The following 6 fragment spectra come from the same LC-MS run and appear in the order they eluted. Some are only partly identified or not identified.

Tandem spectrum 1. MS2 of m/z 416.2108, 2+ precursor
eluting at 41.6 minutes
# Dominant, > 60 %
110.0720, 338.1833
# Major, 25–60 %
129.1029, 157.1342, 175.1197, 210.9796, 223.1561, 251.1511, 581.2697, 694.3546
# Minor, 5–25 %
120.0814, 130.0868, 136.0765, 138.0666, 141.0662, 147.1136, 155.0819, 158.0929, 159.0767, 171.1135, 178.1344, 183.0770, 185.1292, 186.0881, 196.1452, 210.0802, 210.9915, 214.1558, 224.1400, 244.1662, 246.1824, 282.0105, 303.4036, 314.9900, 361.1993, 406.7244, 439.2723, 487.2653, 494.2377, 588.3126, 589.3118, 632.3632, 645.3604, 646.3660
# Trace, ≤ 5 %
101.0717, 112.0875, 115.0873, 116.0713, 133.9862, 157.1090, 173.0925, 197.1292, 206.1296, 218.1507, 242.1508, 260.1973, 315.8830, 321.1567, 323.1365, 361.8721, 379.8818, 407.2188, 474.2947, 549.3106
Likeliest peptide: HLSDFGR
Certainty: strong
Fragment assignments:
m/z 338.1833: b3
m/z 110.0720: imm H
m/z 223.1561: a2
m/z 175.1197: y1
m/z 251.1511: b2
m/z 694.3546: y6
m/z 581.2697: y5
m/z 158.0929: y1-17
m/z 494.2377: y4
m/z 120.0814: imm F
m/z 361.1993: y3-18
m/z 112.0875: imm R-17
m/z 157.1090: y1-18

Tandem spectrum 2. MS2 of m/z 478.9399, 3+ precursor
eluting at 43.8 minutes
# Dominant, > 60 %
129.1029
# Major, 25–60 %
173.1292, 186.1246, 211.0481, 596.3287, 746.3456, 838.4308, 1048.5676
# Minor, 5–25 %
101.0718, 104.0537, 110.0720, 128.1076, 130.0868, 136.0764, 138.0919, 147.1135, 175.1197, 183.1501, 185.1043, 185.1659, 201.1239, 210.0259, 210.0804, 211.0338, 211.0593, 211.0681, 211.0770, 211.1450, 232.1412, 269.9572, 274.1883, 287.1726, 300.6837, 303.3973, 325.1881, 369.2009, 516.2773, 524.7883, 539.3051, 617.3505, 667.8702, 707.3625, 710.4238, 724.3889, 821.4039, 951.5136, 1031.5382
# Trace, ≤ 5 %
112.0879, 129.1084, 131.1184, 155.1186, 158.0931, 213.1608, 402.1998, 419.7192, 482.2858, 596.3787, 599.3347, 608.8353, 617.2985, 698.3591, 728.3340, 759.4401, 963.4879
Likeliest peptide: GKTVPSTLEGFAVK via the M+1 peak
Certainty: weak
Fragment assignments:
m/z 129.1029: y1-18
m/z 1048.5676: y10
m/z 186.1246: b2
m/z 524.7883: y10^2
m/z 287.1726: b3
m/z 147.1135: y1
m/z 1031.5382: y10-17
m/z 951.5136: y9
m/z 516.2773: y10-17^2
m/z 130.0868: y1-17

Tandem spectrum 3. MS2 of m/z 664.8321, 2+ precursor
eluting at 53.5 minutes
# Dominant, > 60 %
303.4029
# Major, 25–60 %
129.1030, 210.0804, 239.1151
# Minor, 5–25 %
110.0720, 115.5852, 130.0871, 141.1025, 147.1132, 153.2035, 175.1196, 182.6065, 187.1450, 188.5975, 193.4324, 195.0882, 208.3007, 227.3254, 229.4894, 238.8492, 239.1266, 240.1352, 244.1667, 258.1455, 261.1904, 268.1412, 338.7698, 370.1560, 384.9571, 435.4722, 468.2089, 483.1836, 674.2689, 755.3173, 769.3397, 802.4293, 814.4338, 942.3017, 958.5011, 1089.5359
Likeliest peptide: THMQADALGANAK via the M+1 peak
Certainty: moderate
Fragment assignments:
m/z 239.1151: b2
m/z 129.1030: y1-18
m/z 147.1132: y1
m/z 370.1560: b3
m/z 1089.5359: y11
m/z 110.0720: imm H
m/z 958.5011: y10
m/z 755.3173: b7
m/z 130.0871: y1-17

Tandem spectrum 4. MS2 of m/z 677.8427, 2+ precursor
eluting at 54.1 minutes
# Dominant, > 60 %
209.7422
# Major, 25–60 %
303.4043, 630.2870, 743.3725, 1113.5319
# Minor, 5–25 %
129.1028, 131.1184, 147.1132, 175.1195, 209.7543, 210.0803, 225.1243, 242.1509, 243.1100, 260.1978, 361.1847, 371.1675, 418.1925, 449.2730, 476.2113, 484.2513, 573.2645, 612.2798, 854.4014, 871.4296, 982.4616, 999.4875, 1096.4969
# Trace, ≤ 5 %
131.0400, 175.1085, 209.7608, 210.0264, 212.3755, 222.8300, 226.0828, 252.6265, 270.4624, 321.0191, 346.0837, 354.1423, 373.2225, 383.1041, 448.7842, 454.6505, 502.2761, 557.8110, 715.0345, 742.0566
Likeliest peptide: LQNQQIGPN(+0.98)GER
Certainty: very strong
Fragment assignments:
m/z 630.2870: y6
m/z 743.3725: y7
m/z 1113.5319: y10
m/z 361.1847: y3
m/z 242.1509: b2
m/z 573.2645: y5
m/z 871.4296: y8
m/z 484.2513: b4
m/z 371.1675: internal QNQ
m/z 175.1195: y1
m/z 476.2113: y4
m/z 243.1100: internal QN
m/z 225.1243: b2-17
m/z 1096.4969: y10-17
m/z 982.4616: y9-17
m/z 612.2798: y6-18
m/z 854.4014: y8-17
m/z 999.4875: y9

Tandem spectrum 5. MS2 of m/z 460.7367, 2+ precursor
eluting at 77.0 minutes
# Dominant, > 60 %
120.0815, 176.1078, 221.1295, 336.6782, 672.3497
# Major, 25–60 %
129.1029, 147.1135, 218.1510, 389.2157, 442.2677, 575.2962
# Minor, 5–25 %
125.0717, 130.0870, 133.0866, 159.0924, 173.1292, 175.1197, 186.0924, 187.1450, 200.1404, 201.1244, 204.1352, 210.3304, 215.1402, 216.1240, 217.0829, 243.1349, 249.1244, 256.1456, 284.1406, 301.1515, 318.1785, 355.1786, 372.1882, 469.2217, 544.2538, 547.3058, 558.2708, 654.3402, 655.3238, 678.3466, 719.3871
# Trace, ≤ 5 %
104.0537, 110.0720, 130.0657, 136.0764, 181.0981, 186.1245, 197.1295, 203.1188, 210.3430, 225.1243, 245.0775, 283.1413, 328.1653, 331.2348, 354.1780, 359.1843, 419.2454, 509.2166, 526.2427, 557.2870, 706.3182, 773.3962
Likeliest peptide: FTPWANGK
Certainty: very strong
Fragment assignments:
m/z 672.3497: y6
m/z 221.1295: a2
m/z 120.0815: imm F
m/z 336.6782: y6^2
m/z 575.2962: y5
m/z 389.2157: y4
m/z 147.1135: y1
m/z 129.1029: y1-18
m/z 249.1244: b2
m/z 284.1406: internal PW
m/z 318.1785: y3
m/z 256.1456: internal PW-28
m/z 130.0870: y1-17
m/z 159.0924: imm W
m/z 655.3238: y6-17
m/z 355.1786: internal PWA
m/z 469.2217: internal PWAN
m/z 301.1515: y3-17
m/z 204.1352: y2
m/z 558.2708: y5-17
m/z 372.1882: y4-17
m/z 526.2427: internal PWANG
m/z 186.1245: y2-18
m/z 773.3962: y7
m/z 328.1653: b3-18

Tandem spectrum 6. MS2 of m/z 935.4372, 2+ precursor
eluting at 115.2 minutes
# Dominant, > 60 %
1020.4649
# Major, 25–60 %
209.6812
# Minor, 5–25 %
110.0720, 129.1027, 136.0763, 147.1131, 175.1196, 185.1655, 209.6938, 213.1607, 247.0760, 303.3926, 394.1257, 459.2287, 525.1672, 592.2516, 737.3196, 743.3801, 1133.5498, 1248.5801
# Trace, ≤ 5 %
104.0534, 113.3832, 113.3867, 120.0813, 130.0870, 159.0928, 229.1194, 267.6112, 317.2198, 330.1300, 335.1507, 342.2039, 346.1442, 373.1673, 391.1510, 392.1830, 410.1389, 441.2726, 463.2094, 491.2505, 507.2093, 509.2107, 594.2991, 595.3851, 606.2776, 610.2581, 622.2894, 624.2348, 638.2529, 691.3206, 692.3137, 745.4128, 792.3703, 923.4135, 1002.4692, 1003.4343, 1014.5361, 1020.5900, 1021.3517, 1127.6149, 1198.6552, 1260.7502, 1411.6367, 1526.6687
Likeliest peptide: IVMDYDIPMTVEQC(+57.02)R
Certainty: very strong
Fragment assignments:
m/z 1020.4649: y8
m/z 213.1607: b2
m/z 185.1655: a2
m/z 525.1672: internal MDYD
m/z 1133.5498: y9
m/z 1248.5801: y10
m/z 737.3196: b6
m/z 136.0763: imm Y
m/z 394.1257: internal DYD
m/z 592.2516: y4
m/z 459.2287: b4
m/z 175.1196: y1
m/z 247.0760: internal MD
m/z 691.3206: y5
m/z 1526.6687: y12
m/z 1411.6367: y11
m/z 923.4135: y7
m/z 463.2094: y3
m/z 792.3703: y6
m/z 410.1389: internal MDY
m/z 346.1442: internal VMD
m/z 507.2093: internal DYDI
m/z 229.1194: internal DI
m/z 622.2894: b5
m/z 104.0534: imm M
m/z 335.1507: y2
m/z 1003.4343: y8-17
m/z 392.1830: internal YDI
m/z 509.2107: internal VMDY
m/z 594.2991: a5

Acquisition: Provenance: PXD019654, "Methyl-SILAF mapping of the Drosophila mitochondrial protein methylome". The material is from Drosophila melanogaster. The enzyme used for digestion was trypsin. Ions fragmented via HCD.